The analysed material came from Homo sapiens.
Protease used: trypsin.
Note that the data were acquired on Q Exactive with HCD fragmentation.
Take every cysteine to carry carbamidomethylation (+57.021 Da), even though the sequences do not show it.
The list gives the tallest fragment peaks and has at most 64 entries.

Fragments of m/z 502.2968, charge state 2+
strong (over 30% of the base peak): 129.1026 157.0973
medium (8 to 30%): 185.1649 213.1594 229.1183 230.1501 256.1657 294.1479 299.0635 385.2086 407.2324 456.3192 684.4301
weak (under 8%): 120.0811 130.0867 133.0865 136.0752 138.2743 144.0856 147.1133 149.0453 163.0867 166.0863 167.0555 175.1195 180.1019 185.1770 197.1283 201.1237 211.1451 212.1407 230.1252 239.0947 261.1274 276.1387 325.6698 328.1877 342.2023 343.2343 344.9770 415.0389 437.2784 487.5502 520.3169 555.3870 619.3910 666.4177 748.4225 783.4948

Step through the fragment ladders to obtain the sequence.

A precursor at m/z 502.2968 with charge 2+ means a neutral mass of 1002.579 Da.

Here is the y series, read from the C-terminus and starting from water plus a proton (19.018):
y1 147.1133: +128.0955 = K
y2 294.1479: +147.0346 = M(+15.99)
y3 407.2324: +113.0845 = L/I
y4 520.3169: +113.0845 = L/I
y5 619.3910: +99.0741 = V
y6 748.4225: +129.0315 = E
Last y ion to MH+: 255.16 = maybe R + V; order not shown

b series | from N-terminus | start H+ (1.007):
b 157.0973: +156.0900 = maybe R, or G + V; order not shown
b 256.1657: +99.0684 = V
b 385.2086: +129.0429 = E

From these steps alone: <156.0900>VEVLLM[Oxidation]K. Leu and Ile weigh the same, so both are written L.

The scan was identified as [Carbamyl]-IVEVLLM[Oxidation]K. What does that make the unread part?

156.0900 = [Carbamyl]-I (calculated 156.090)
Total: 1002.578 Da calculated, 1002.579 Da from the precursor.

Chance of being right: 0.90
Peak annotations: {"y1 +K": 147.1133, "y2 +M[Oxidation]": 294.1479, "y3 +L": 407.2324, "y4 +L": 520.3169, "y5 +V": 619.3910, "y6 +E": 748.4225, "b1 +[Carbamyl]-I": 157.0973, "b2 +V": 256.1657, "b3 +E": 385.2086, "y1-17": 130.0867, "y2-64": 230.1501, "y2-18": 276.1387, "y3-64": 343.2343, "y4-64": 456.3192, "y5-64": 555.3870, "y6-64": 684.4301, "y7-64": 783.4948, "a1": 129.1026, "internal-VL-28": 185.1649, "internal-VE-28": 201.1237, "internal-VL": 213.1594, "internal-VE": 229.1183, "internal-LM[Oxidation]": 261.1274, "internal-VEV": 328.1877, "internal-EVL": 342.2023}